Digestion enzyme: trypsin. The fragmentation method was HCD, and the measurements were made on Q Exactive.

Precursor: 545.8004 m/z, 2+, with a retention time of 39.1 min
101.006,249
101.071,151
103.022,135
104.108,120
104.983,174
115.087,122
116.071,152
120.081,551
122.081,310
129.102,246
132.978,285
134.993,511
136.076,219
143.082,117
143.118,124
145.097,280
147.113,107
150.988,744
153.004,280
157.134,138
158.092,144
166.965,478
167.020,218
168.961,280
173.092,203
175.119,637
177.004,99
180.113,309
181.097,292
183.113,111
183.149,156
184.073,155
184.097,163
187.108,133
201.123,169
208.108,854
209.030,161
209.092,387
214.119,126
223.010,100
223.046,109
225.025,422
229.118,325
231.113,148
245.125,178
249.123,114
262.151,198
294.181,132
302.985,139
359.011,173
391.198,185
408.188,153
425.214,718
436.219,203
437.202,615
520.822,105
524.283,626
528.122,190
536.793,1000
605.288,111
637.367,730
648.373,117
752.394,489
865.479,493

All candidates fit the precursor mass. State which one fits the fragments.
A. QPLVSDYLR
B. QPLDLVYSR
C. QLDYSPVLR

B

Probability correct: 0.99
Interpreted peaks: 175.119 is y1, 262.151 is y2, 425.214 is y3, 524.283 is y4, 637.367 is y5, 752.394 is y6, 865.479 is y7, 158.092 is y1-NH3, 245.125 is y2-NH3, 408.188 is y3-NH3, 208.108 is b2-H2O, 209.092 is b2-NH3, 436.219 is b4-H2O, 437.202 is b4-NH3, 648.373 is b6-H2O, 101.071 is a1, 536.793 is precursor-H2O++, 201.123 is internal LD-CO, 229.118 is internal LD, 136.076 is Y immonium